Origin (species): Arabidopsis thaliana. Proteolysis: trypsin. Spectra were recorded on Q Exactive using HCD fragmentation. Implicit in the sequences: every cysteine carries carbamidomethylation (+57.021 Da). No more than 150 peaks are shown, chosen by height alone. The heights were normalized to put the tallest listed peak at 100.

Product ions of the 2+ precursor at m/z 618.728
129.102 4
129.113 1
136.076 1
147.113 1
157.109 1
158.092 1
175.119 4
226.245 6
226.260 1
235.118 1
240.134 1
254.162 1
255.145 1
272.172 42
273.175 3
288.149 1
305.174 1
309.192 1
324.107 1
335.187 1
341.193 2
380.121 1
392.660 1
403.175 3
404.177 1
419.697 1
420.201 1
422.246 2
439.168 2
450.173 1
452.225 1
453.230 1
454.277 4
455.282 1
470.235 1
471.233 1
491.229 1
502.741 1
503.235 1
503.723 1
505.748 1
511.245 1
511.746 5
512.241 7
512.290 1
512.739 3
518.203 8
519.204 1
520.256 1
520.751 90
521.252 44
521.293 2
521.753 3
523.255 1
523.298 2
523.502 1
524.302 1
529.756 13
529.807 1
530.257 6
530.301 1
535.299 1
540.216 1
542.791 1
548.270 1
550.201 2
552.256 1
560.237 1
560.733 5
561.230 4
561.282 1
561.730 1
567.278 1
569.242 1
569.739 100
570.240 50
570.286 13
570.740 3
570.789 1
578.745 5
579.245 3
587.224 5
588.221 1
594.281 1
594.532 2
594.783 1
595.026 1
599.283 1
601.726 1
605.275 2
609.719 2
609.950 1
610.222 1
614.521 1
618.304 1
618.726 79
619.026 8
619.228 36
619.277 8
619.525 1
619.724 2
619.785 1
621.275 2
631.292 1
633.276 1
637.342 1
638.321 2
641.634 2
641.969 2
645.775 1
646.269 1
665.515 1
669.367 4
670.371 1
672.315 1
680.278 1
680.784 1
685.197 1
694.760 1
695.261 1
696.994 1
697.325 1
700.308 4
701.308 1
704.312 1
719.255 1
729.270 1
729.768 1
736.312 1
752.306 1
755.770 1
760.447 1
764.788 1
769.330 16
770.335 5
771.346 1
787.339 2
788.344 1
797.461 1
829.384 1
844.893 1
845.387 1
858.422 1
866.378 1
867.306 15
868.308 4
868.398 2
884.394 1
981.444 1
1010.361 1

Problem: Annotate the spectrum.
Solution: y1 +R 175.119 | y2 +P 272.172 | y3 +S(ph) 439.168 | y4 +L 552.256 | y5 +S(ph) 719.255 | b2 +RM 288.149 | b3 +D 403.175 | b4 +D 518.203 | b5 +S(ph) 685.197 | y1-18 157.109 | y1-17 158.092 | y2-18 254.162 | y2-17 255.145 | y3-98 341.193 | y4-98 454.277 | y5-98 621.275 | b5-98 587.224 | b6-98 700.308 | b7-98 867.306 | a1 129.113 | precursor-98^2+ 569.739 | precursor-18^2+ 609.719 | precursor^2+ 618.726 | y2 iso1 273.175 | b3 iso1 404.177 | y4-98 iso1 455.282 | b4 iso1 519.204 | precursor-98^2+ iso1 570.240 | precursor-98^2+ iso2 570.740 | precursor-18^2+ iso1 610.222 | precursor^2+ iso1 619.228 | b6-98 iso1 701.308 | b7-98 iso1 868.308

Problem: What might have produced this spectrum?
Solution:
* RMDDS(ph)LS(ph)PR (99%)

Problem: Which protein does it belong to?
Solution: Serine/arginine-rich splicing factor RS2Z33 (RS2Z33, Q8VYA5), residues 198 to 206; it is shared, with other genes numbering 2.

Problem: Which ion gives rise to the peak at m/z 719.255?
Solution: The peak at m/z 719.255 comes from y5, that is, the last 5 residues (SLSPR), charge 1+.